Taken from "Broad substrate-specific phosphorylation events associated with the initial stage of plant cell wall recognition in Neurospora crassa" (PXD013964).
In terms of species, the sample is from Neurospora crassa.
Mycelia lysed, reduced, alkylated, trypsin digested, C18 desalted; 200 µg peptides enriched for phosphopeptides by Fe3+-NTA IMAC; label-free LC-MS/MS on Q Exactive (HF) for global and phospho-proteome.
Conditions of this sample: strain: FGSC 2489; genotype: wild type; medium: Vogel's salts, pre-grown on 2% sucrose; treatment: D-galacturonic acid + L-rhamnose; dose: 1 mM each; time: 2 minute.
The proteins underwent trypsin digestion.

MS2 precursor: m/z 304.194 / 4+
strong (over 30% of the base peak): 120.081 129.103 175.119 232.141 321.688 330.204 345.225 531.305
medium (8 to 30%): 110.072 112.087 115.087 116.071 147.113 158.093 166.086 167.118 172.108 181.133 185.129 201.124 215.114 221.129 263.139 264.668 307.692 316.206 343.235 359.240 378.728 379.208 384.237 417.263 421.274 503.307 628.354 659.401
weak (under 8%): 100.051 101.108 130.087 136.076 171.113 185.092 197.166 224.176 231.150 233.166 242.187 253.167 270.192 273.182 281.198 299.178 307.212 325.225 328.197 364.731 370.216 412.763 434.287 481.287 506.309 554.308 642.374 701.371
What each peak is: 175.119 y1; 232.141 y2; 345.225 y3; 273.182 b4++; 659.401 b5; 330.204 b5++; 378.728 b6++; 158.093 y1-NH3; 215.114 y2-NH3; 328.197 y3-NH3; 264.668 b4-NH3++; 642.374 b5-NH3; 321.688 b5-NH3++; 370.216 b6-NH3++; 101.108 a1; 171.113 internal LG; 270.192 internal IR; 384.237 internal IRN; 417.263 internal FIR; 481.287 internal IRNP; 531.305 internal FIRN; 112.087 R-NH3 immonium; 120.081 F immonium
Leading candidate: KFIRNPLLGR (secure)
Matched intensity: 59% | Source protein: 40S ribosomal protein S24 (NCU07182, Q1K5V9) | Organism: Neurospora crassa | Measured neutral mass: 1212.747 Da | Residues whose order the peaks leave open: K1-R4